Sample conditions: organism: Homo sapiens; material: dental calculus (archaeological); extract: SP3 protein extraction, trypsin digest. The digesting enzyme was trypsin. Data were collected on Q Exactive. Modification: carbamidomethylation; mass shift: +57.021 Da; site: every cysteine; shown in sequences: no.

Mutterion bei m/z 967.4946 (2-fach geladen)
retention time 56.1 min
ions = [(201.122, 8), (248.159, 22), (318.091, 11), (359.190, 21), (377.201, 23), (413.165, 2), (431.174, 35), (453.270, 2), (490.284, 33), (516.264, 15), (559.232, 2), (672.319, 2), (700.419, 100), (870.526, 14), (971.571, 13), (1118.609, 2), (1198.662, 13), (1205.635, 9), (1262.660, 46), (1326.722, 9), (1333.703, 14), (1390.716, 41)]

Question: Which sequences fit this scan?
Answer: LSDDLGAGSM[Oxidation]TGLPIIETK
Confidence in the match: 99%

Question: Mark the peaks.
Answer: 201.12 [b2] | 248.16 [y2] | 318.09 [int. SDD] | 359.19 [y3-H2O] | 377.20 [y3] | 413.17 [b4-H2O] | 431.17 [b4] | 453.27 [int. PIIE] | 490.28 [y4] | 672.32 [b7] | 700.42 [y6] | 870.53 [y8] | 971.57 [y9] | 1118.61 [y10] | 1198.66 [y12-CH4SO] | 1205.64 [y11] | 1262.66 [y12] | 1326.72 [y14-CH4SO] | 1333.70 [y13] | 1390.72 [y14]

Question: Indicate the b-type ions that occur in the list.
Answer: b2, b4 and b7.